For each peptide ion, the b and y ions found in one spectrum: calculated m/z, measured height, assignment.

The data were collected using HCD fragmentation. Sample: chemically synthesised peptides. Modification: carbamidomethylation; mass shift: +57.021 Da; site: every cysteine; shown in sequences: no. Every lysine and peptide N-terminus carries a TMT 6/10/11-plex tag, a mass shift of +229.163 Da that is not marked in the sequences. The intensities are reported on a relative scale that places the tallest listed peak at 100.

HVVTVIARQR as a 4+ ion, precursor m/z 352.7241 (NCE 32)
175.119	16.0 [y_1]
184.118	12.0 [b_1^2]
233.652	2.0 [b_2^2]
265.662	1.0 [y_4^2]
303.178	3.0 [y_2]
322.204	9.0 [y_5^2]
367.229	100.0 [b_1]
369.240	1.0 [b_8^3]
371.738	13.0 [y_6^2]
422.262	68.0 [y_7^2]
466.298	31.0 [b_2]
471.796	32.0 [y_8^2]
521.330	5.0 [y_9^2]
530.316	5.0 [y_4]
565.366	2.0 [b_3]
643.400	8.0 [y_5]
666.414	2.0 [b_4]
742.468	3.0 [y_6]
843.516	2.0 [y_7]

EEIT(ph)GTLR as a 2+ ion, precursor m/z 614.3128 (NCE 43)
175.119	100.0 [y_1]
288.203	15.0 [y_2]
359.213	36.0 [b_1]
389.251	5.0 [y_3]
446.272	18.0 [y_4]
488.255	64.0 [b_2]
601.339	17.0 [b_3]

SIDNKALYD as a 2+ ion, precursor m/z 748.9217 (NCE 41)
297.108	6.0 [y_2]
317.202	75.0 [b_1]
430.286	25.0 [b_2]
508.811	48.0 [b_5^2]
544.329	57.0 [b_6^2]
545.313	100.0 [b_3]
600.871	17.0 [b_7^2]
659.356	25.0 [b_4]
682.403	4.0 [b_8^2]
838.487	6.0 [y_5]
952.530	12.0 [y_6]
1016.614	5.0 [b_5]
1067.557	4.0 [y_7]
1180.641	2.0 [y_8]

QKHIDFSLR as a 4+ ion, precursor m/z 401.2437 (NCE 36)
120.081	15.0 [Imm-F]
175.119	35.0 [y_1]
284.853	10.0 [b_3^3]
288.203	8.0 [y_2]
358.247	96.0 [b_2^2]
360.890	28.0 [b_5^3]
375.235	18.0 [y_3]
426.776	100.0 [b_3^2]
522.303	55.0 [y_4]
540.832	11.0 [b_5^2]
637.330	50.0 [y_5]
715.487	3.0 [b_2]
750.414	8.0 [y_6]

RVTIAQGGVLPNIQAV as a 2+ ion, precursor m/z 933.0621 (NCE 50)
118.086	25.3 [y_1]
189.123	5.7 [y_2]
386.271	46.0 [b_1]
485.340	5.7 [b_2]
506.809	100.0 [b_8^2]
556.343	13.8 [b_9^2]
586.387	9.2 [b_3]
612.885	3.4 [b_10^2]
699.471	12.6 [b_4]
770.509	27.6 [b_5]
898.567	6.9 [b_6]
955.589	12.6 [b_7]
1012.610	51.7 [b_8]
1111.678	11.5 [b_9]
1224.763	3.4 [b_10]

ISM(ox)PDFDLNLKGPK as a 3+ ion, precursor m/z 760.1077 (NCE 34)
343.254	39.0 [b_1]
376.276	8.0 [y_1]
430.286	18.0 [b_2]
444.308	15.0 [y_4^2]
473.328	19.0 [y_2]
500.850	18.0 [y_5^2]
530.350	45.0 [y_3]
557.871	14.0 [y_6^2]
577.322	14.0 [b_3]
614.413	100.0 [y_7^2]
671.927	5.0 [y_8^2]
745.461	49.0 [y_9^2]
789.401	10.0 [b_5]
802.974	2.0 [y_10^2]
851.501	33.0 [y_11^2]
874.987	10.0 [b_11^2]
887.608	10.0 [y_4]
903.497	4.0 [b_12^2]
925.018	1.0 [y_12^2]
952.024	1.0 [b_13^2]
968.534	8.0 [y_13^2]
1000.692	3.0 [y_5]
1051.497	9.0 [b_7]
1114.735	3.0 [y_6]
1227.819	2.0 [y_7]
1278.624	1.0 [b_9]

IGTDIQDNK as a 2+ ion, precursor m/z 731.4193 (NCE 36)
343.254	39.0 [b_1]
376.276	19.0 [y_1]
400.276	11.0 [b_2]
490.319	100.0 [y_2]
501.323	10.0 [b_3]
605.346	20.0 [y_3]
616.350	92.0 [b_4]
729.434	17.0 [b_5]
733.404	25.0 [y_4]
846.488	48.0 [y_5]
857.493	15.0 [b_6]
961.515	12.0 [y_6]
972.520	61.0 [b_7]
1062.563	8.0 [y_7]
1086.563	10.0 [b_8]
1119.584	46.0 [y_8]

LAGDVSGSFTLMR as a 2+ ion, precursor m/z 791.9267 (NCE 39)
175.119	89.0 [y_1]
306.159	10.0 [y_2]
343.254	97.0 [b_1]
414.291	41.0 [b_2]
419.243	12.0 [y_3]
471.313	14.0 [b_3]
520.291	10.0 [y_4]
586.340	100.0 [b_4]
685.408	31.0 [b_5]
772.440	15.0 [b_6]
811.413	14.0 [y_7]
829.462	15.0 [b_7]
898.445	39.0 [y_8]
916.494	29.0 [b_8]
997.514	87.0 [y_9]
1063.562	16.0 [b_9]
1112.541	9.0 [y_10]
1164.610	18.0 [b_10]
1169.562	36.0 [y_11]
1240.599	65.0 [y_12]
1277.694	11.0 [b_11]
1408.734	11.0 [b_12]

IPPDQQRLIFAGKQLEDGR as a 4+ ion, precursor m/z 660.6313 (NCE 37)
175.119	9.0 [y_1]
232.140	100.0 [y_2]
343.254	67.0 [b_1]
347.167	10.0 [y_3]
440.307	2.0 [b_2]
476.210	1.0 [y_4]
532.806	5.0 [b_7^2]
566.320	3.0 [y_8^2]
578.007	1.0 [y_13^3]
589.294	1.0 [y_5]
601.838	5.0 [y_9^2]
641.724	4.0 [b_13^3]
645.890	3.0 [b_9^2]
652.387	20.0 [b_4]
663.379	32.0 [y_15^3]
675.372	9.0 [y_10^2]
684.410	4.0 [b_14^3]
701.722	2.0 [y_16^3]
717.353	1.0 [y_6]
719.424	1.0 [b_10^2]
722.105	2.0 [b_15^3]
731.914	6.0 [y_11^2]
734.073	3.0 [y_17^3]
765.119	4.0 [b_16^3]
766.424	35.0 [y_18^3]
780.445	3.0 [b_5]
788.456	5.0 [y_12^2]
803.462	19.0 [b_17^3]
822.469	3.0 [b_18^3]
908.504	1.0 [b_6]
1100.605	1.0 [y_17^2]